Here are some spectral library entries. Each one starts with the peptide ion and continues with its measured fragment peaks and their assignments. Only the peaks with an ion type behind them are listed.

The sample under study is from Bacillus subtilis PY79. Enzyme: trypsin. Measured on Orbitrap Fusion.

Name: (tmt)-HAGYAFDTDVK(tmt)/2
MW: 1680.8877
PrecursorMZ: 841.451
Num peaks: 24
110.07 4 Imm-H
136.08 3 Imm-Y
230.17 100 intact tag
292.13 4 int. AGY
339.24 18 a1
367.23 37 b1
376.28 35 y1
410.27 3 a2
438.27 17 b2
475.35 35 y2
495.29 18 b3
590.37 7 y3
630.36 14 a4
658.35 18 b4
691.42 15 y4
729.39 9 b5
806.45 5 y5
876.46 3 b6
953.52 5 y6
991.49 9 b7
1207.56 8 b9
1208.56 9 b9 M+1
1244.64 4 y9
1245.64 4 y9 M+1
How sure: 0.99

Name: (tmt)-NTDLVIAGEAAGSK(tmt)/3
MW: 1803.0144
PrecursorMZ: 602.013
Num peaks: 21
102.05 5 Imm-E
185.13 3 int. IA
187.07 7 int. GE
230.17 49 intact tag
242.15 3 int. IAG
258.11 7 int. AGE
376.28 74 y1
463.31 13 y2
520.33 50 y3
560.29 26 b3
591.37 25 y4
662.41 10 y5
673.37 53 b4
744.45 8 a5
772.44 100 b5
830.47 8 y7-H2O
848.47 8 y7
885.53 27 b6
919.51 5 y8
956.56 8 b7
1013.58 5 b8
How sure: 0.99